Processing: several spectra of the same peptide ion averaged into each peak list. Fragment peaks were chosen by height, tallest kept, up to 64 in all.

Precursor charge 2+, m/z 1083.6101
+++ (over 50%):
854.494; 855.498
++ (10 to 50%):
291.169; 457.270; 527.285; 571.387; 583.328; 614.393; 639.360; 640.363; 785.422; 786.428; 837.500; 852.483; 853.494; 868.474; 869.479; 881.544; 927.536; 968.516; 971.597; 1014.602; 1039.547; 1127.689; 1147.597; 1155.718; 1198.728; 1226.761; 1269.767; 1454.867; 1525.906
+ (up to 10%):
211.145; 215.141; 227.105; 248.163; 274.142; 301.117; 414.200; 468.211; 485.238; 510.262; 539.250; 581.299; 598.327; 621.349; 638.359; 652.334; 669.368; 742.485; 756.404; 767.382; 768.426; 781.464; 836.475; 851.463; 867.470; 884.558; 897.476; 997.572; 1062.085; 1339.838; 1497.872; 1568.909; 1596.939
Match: LLDNAAADLAAISGQK(carb)PLITK (65%); alternatively LLDNAAADLAAISGQKPLITK(carb) (35%)
Protein match: Large ribosomal subunit protein uL5 (rplE, P62399) | Location: 49-69
Assignments, assuming the first:
y2: 248.163
y5: 571.387
y6: 742.485
y9: 1014.602
y10: 1127.689
y11: 1198.728
y12: 1269.767
y14: 1497.872
y15: 1568.909
b5: 527.285
b6: 598.327
b7: 669.368
b9: 897.476
b10: 968.516
b11: 1039.547
y9-NH3: 997.572
b5-NH3: 510.262
b6-NH3: 581.299
b7-NH3: 652.334
a9: 869.479
internal-DNA: 301.117
internal-LDNA: 414.200

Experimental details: Taxon: Escherichia coli. MS2 fragmentation method: HCD.